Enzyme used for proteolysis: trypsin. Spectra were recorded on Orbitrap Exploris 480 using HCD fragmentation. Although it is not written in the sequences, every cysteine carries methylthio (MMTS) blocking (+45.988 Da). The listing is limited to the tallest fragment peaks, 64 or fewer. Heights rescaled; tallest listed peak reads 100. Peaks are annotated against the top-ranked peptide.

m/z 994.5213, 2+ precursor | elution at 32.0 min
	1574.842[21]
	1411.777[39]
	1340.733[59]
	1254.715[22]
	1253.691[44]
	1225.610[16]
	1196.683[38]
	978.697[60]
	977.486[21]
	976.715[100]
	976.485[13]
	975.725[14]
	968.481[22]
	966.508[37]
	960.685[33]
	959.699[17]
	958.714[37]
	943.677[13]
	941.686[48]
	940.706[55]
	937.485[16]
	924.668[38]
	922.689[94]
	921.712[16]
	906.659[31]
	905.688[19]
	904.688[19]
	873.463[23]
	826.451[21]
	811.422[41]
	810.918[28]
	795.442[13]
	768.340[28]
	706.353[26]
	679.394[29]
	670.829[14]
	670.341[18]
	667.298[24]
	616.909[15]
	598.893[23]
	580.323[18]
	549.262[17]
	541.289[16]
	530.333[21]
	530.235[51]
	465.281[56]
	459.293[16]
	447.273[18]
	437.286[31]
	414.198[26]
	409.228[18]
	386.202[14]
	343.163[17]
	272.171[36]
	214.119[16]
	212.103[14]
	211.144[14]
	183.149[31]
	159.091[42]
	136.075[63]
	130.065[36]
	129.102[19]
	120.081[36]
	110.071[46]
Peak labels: y4+ 459.293; y5+ 530.333; y8+ 873.463; y11+ 1196.683; y12+ 1253.691; y13+ 1340.733; y14+ 1411.777; y15+ 1574.842; y18++ 937.485; b3+ 214.119; b4+ 343.163; b5+ 414.198; y1-H2O+ 129.102; a5+ 386.202; imm Y 136.075
Best candidate: GGVEAYASGPLIDDIAAIQK
Confidence: 0.99
Next best: nothing close
Chemical formula: C88H142N22O30 | Theoretical neutral mass: 1987.0262 Da | Precursor mass error: +0.9 ppm | Intensity explained: 22% | Cleavages seen: 11 of 19 | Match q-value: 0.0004 | Neutral mass: 1987.028 Da | Order taken from the database: P10-I12, D13-I15, A17-K20